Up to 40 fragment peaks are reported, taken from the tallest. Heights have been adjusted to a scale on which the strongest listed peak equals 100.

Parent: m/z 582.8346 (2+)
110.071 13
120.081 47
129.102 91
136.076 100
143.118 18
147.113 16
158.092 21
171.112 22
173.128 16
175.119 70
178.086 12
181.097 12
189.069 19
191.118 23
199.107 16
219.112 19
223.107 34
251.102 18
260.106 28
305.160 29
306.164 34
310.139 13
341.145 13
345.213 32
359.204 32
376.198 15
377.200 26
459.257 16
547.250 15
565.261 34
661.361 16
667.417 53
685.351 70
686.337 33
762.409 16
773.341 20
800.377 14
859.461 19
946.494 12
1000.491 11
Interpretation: AVPTEPPVQKV
Chance of being right: 60%
Alternative assignments: nothing close
Precursor neutral mass: 1163.655 Da
Identified fragments: 667.417 is y6, 171.112 is b2, 143.118 is a2
Looks chimeric with: YSLDPENPTK (2+, m/z 582.28): 147.113 is y1, 251.102 is b2, 345.213 is y3, 459.257 is y4, 685.351 is y6, 800.377 is y7, 1000.491 is y9

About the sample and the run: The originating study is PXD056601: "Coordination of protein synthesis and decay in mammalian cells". The sample is from Mus musculus. Proteins were digested with trypsin. How were the spectra acquired? On Orbitrap Exploris 480, using HCD.